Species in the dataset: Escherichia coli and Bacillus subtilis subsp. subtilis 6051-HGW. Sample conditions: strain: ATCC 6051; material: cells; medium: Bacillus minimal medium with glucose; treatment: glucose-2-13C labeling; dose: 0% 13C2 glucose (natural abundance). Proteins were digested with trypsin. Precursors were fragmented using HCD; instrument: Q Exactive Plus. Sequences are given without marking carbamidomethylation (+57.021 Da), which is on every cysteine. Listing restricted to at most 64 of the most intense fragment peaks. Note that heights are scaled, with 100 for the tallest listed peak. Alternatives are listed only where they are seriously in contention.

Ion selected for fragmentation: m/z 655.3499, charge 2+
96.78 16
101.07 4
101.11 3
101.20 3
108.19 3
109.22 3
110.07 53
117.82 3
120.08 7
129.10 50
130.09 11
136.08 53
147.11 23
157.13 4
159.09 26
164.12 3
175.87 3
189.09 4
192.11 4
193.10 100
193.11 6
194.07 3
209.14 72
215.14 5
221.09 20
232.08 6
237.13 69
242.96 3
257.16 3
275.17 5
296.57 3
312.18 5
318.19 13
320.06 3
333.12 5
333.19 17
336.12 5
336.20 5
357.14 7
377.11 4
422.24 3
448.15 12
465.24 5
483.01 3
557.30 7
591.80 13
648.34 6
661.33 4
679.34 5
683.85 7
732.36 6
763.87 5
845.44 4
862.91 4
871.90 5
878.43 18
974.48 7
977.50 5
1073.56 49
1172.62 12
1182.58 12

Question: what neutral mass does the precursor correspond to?
Using (m/z − 1.00728) × 2, the mass is 1308.685 Da.

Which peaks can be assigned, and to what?
147.11	y1 +K
333.19	y2 +W
661.33	y5 +NDV
732.36	y6 +A
845.44	y7 +I
974.48	y8 +E
1073.56	y9 +V
1172.62	y10 +V
237.13	b2 +HV
336.20	b3 +V
465.24	b4 +E
878.43	b8
977.50	b9 +V
129.10	y1-H2O
130.09	y1-NH3
318.19	b3-H2O
209.14	a2
101.11	Imm-K
110.07	Imm-H
159.09	Imm-W

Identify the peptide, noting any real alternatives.
- HVVEIANDVWK | 99%